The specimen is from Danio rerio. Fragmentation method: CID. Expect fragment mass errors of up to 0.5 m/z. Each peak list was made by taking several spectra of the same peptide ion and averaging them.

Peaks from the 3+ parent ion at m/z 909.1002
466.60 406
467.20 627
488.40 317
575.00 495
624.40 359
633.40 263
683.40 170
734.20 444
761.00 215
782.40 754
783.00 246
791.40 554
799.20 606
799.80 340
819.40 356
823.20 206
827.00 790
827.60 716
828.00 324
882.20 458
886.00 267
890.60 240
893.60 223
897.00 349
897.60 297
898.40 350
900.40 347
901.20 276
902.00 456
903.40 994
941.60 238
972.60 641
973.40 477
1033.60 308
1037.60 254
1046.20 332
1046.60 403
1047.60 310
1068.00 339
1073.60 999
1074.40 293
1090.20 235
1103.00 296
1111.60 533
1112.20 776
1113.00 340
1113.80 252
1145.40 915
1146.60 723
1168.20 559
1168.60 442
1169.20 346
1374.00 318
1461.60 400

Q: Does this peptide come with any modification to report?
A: None.

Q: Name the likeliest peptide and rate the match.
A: RMEAPPHIFSVSDNAYQFMLTDR
How sure: 0.99

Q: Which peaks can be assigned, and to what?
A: 488.40 b4, 633.40 b11^2+, 734.20 b13^2+, 782.40 y6, 791.40 b14^2+, 819.40 b7, 827.00 b15^2+, 897.60 y15^2+, 903.40 p-18^3+, 972.60 b17^2+, 1046.20 b18^2+, 1073.60 y8, 1074.40 y8 isotope, 1103.00 b19-17^2+ or b19-18^2+, 1111.60 b19^2+, 1168.20 b20^2+

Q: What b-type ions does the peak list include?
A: b4, b7, b11, b13, b14, b15, b17, b18, b19 and b20.

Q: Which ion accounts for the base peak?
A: The peak at m/z 1073.60 comes from y8, that is, the last 8 residues (YQFMLTDR), charge 1+.